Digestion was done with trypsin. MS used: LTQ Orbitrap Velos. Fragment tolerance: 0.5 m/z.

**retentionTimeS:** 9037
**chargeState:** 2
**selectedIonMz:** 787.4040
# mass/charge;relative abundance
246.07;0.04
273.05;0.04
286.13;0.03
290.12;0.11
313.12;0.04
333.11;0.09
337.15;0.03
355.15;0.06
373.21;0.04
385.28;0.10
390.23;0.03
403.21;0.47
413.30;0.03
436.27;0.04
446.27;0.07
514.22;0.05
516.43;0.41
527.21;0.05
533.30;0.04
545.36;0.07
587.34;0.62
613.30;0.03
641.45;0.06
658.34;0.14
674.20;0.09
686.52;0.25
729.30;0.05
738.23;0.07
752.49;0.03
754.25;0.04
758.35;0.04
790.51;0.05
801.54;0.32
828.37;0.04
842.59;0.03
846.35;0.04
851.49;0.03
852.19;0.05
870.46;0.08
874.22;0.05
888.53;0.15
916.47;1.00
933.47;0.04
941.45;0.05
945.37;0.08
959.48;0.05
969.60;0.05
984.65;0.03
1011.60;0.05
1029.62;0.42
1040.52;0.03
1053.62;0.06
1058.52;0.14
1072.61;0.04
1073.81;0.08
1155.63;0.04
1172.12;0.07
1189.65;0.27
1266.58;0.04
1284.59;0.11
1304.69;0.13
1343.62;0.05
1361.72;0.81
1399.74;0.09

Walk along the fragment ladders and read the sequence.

The precursor's neutral mass is 1572.793 Da, given m/z 787.4040 and charge 2+.

y ladder, read from the C-terminal end, beginning with water plus a proton (19.018):
y2 290.12: +271.10 = a gap consistent with D + R
y3 403.21: +113.09 = L/I
y4 516.43: +113.22 = L/I
y5 587.34: +70.91 = A
y6 686.52: +99.18 = V
y7 801.54: +115.02 = D
y8 916.47: +114.93 = D
y9 1029.62: +113.15 = L/I
y10 1189.65: +160.03 = C(+57.02)
y11 1304.69: +115.04 = D
y12 1361.72: +57.03 = G
The gap from the last y ion to the whole peptide (MH+) is 212.08, which corresponds to a gap consistent with D + P, or L/I + V

The b series goes from the N-terminus, and its starting value is a proton (1.007):
b 385.28: +384.27 = a gap that this step does not resolve
b 545.36: +160.08 = C(+57.02)
b 658.34: +112.98 = L/I
b 888.53: +230.19 = a gap consistent with D + D, or E + T, or M + V
b 1058.52: +169.99 = a gap consistent with A + V, or G + L/I
b 1284.59: +226.07 = a gap consistent with E + P, or L/I + L/I
b 1399.74: +115.15 = D
From: last b ion; to: whole peptide (MH+ - H2O); difference: 156.05 = R

What the steps support is [gap 212.08]GDC(cam)LDDVALLDR; they leave the rest open. Each L may be isoleucine.

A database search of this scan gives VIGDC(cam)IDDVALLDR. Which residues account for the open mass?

212.08 Da is VI, whose residues add up to 212.152.
The peptide's calculated mass is 1572.782 Da.

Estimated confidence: 99%
Assigned peaks: y2 290.12, y3 403.21, y4 516.43, y5 587.34, y6 686.52, y7 801.54, y8 916.47, y9 1029.62, y10 1189.65, y11 1304.69, y12 1361.72, b4 385.28, b5 545.36, b6 658.34, b8 888.53, b10 1058.52, b12 1284.59, b13 1399.74, y9-H2O 1011.60, y12-H2O 1343.62, b5-H2O 527.21, b8-H2O 870.46, b9-H2O 969.60, b10-H2O 1040.52, a9 959.48